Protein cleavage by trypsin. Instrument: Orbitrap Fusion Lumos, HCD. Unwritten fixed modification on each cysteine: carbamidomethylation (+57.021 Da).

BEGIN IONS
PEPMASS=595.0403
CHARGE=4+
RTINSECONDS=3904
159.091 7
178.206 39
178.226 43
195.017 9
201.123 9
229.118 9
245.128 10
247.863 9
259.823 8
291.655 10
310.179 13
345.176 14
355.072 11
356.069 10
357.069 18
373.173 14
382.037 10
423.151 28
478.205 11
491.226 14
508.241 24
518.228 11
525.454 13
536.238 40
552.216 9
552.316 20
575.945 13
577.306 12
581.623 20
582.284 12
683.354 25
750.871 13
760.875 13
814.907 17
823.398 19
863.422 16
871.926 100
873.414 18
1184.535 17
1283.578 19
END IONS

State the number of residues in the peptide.
The peptide is 19 residues long.

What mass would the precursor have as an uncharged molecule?
The value is 2376.132 Da, the product of (m/z − 1.00728) and 4.

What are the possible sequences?
YGSDIVPFSKVDEEQMK[GG]YK, near certain

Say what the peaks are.
201.123 internal-DI-CO, 229.118 internal-DI, 245.128 internal-PF, 310.179 y2, 373.173 internal-GSDI, 423.151 b4, 508.241 a5, 518.228 b5-H2O, 536.238 b5, 552.316 y3, 581.623 y13^3+, 683.354 y4, 823.398 y12^2+, 863.422 y13-NH3^2+, 871.926 y13^2+, 1184.535 y8, 1283.578 y9